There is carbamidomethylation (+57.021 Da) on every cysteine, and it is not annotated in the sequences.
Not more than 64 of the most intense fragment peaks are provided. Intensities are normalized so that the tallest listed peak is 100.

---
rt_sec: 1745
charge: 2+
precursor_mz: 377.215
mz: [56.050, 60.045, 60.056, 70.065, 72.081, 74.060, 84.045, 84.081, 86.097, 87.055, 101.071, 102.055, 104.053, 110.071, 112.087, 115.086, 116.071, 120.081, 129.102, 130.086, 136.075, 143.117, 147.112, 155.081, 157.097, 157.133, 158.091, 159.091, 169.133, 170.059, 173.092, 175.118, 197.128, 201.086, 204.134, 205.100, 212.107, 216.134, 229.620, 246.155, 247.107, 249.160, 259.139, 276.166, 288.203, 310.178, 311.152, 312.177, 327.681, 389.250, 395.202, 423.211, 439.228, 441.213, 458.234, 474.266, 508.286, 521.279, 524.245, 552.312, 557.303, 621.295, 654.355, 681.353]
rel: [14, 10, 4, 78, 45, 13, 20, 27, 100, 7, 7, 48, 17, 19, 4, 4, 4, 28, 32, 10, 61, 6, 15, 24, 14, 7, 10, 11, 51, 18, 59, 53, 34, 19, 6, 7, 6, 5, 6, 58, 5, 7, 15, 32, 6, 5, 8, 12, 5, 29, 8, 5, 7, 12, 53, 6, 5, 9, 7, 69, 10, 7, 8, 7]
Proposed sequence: VPVPDAR (secure)
Modified residues: none | Intensity explained: 32% | Bond coverage: 5 of 6 | Protein's organism: Mytilus edulis | Observed mass: 752.415 Da
Assigned peaks:
70.065,imm. P
246.155,y2
458.234,y4
175.118,y1
169.133,a2
72.081,imm. V
197.128,b2
158.091,y1-NH3
557.303,y5
654.355,y6
229.620,y4^2
327.681,y6^2
112.087,imm. R-NH3

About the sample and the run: Sample from Mytilus edulis. Sample details: material: digestive gland mitochondria; extract: phosphoprotein enrichment; treatment: hypoxia-reoxygenation (10 min anoxia, 15 min reoxygenation). The proteins underwent trypsin digestion. Spectrometer: Q Exactive.